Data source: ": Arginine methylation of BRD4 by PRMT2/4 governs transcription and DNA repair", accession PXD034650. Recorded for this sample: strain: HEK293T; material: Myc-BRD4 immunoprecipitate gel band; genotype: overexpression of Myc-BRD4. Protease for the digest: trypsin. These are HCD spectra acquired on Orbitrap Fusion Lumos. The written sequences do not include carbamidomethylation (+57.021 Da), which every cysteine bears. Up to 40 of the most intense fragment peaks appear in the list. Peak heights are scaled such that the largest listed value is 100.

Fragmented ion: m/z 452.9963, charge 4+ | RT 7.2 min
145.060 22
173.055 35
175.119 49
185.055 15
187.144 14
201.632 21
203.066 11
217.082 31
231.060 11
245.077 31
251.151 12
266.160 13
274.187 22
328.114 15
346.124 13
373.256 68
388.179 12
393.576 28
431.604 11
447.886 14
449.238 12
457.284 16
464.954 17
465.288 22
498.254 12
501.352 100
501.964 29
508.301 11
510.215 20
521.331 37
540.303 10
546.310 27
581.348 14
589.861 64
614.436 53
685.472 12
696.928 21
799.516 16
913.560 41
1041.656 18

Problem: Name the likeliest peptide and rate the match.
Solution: GDDETLHKNNALKVVR, very strong

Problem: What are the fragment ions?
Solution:
145.060  a2
173.055  b2
175.119  y1
203.066  int(DD-CO)
217.082  int(DE-CO)
231.060  int(DD)
245.077  int(DE)
251.151  int(LH)
266.160  int(HK)
274.187  y2
328.114  int(DET-H2O)
346.124  int(DET)
373.256  y3
393.576  y10+++
457.284  y8++
464.954  y12+++
465.288  y12+++ M+1
501.352  y4
521.331  y9++
546.310  y14+++
581.348  y10-NH3++
589.861  y10++
614.436  y5
685.472  y6
696.928  y12++
799.516  y7
913.560  y8
1041.656  y9

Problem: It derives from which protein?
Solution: Myosin-10 (MYH10, P35580), residues 1099 to 1114.

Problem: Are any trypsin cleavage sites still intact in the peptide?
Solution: After K8 and K13; 2 in total.